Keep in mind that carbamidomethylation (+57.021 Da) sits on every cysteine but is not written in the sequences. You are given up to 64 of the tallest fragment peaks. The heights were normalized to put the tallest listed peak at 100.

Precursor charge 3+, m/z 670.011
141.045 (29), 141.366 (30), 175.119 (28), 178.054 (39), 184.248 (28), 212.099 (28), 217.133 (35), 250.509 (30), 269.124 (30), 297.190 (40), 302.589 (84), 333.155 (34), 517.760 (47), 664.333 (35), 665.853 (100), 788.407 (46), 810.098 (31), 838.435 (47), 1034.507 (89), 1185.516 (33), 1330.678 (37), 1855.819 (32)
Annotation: y9 = 1034.51; y9^2 = 517.76; y12 = 1330.68; y12^2 = 665.85; y15^2 = 838.44; b3 = 333.16; prec-NH3^3 = 664.33; internal-PAK = 297.19
Suggested sequence: FGQTPFPAKPEDKEFAAK
Estimated confidence: 60%
Close rivals: other [40%]

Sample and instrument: The material is from Aspergillus brasiliensis CBS 101740. Sample conditions: strain: CBS 101740; material: conidia; treatment: untreated control; dose: 0 J/cm2. Proteolysis: trypsin. The data come from Q Exactive HF.